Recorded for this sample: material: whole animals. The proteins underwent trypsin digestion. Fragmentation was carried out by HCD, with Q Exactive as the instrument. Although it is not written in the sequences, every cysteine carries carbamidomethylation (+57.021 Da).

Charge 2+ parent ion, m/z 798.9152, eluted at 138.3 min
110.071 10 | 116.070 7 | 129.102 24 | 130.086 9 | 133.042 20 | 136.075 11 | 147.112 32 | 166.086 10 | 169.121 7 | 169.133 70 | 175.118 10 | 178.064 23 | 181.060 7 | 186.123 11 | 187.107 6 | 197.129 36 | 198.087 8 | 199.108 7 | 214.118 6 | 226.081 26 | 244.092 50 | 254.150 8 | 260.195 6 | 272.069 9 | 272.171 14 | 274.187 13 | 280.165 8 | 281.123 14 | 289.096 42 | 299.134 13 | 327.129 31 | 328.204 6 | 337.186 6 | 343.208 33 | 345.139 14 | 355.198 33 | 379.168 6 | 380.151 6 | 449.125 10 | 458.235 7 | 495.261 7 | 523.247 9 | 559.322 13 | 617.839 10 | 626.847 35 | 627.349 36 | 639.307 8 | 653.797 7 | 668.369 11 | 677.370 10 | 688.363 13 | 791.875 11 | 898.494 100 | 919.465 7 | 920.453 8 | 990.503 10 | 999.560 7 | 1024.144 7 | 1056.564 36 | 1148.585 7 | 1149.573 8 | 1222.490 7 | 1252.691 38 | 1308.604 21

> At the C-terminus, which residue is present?
Lysine, K.

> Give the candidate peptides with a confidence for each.
ENTPVGTPLEGNQIK
Estimated probability: 99%

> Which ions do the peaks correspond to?
129.102 y1-H2O
130.086 y1-NH3
147.112 y1
169.133 internal-PV-CO
197.129 internal-PV
199.108 internal-TP
226.081 b2-H2O
244.092 b2
254.150 internal-PVG
260.195 y2
327.129 b3-H2O
345.139 b3
355.198 internal-TPVG
523.247 b5-H2O
559.322 y5
617.839 y12-H2O 2+
626.847 y12 2+
627.349 y12 2+ 13C
639.307 internal-PLEGNQ
668.369 y13-H2O 2+
677.370 y13 2+
688.363 y6
898.494 y8
999.560 y9
1056.564 y10
1252.691 y12

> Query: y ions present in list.
y1, y2, y5, y6, y8, y9, y10, y12 and y13.

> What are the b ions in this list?
b2 and b3.

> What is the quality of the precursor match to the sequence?
Theoretical m/z 798.9150; mass error +0.2 ppm.